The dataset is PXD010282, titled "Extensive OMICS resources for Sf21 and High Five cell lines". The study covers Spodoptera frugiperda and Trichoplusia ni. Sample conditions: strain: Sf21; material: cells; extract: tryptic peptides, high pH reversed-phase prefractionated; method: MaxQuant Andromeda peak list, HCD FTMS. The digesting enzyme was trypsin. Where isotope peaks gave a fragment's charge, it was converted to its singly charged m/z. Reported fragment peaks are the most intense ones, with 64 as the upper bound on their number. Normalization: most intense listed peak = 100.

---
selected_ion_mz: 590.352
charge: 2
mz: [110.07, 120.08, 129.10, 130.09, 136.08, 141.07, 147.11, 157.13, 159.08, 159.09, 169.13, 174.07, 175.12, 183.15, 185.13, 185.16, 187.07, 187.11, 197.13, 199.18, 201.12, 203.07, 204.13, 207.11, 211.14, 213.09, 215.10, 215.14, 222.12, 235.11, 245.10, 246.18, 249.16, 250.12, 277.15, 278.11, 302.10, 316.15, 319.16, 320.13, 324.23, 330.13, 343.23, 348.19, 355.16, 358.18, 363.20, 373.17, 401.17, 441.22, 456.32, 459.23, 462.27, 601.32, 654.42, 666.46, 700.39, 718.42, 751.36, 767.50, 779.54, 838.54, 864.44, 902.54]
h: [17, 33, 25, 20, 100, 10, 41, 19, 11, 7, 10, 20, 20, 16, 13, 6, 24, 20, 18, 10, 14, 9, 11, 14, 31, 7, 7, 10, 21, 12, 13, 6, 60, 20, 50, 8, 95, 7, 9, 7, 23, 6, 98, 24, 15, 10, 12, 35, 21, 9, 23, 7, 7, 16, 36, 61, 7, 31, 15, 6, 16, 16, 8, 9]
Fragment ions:
147.11 y_1+ +K
246.18 y_2+ +V
343.23 y_3+ +P
456.32 y_4+ +L
666.46 y_6+ +PI
779.54 y_7+ +I
187.07 b_2+ +AD
302.10 b_3+ +D
401.17 b_4+ +V
129.10 y_1-H2O+
130.09 y_1-NH3+
159.08 a_2+
373.17 a_4+
324.23 int(IPI)
330.13 int(DDV)
Match: ADDVIPILPVK
Probability correct: 99%
Chemical formula: C55H94N12O16; Calculated monoisotopic mass: 1178.6911 Da; Share of listed intensity explained: 37%; Cleavages seen: 8 of 10; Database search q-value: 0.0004; Observed mass: 1178.689 Da; Peptide ends: one end was not made by the enzyme; Order not fixed by the main ion series: A1-D2, P6-I7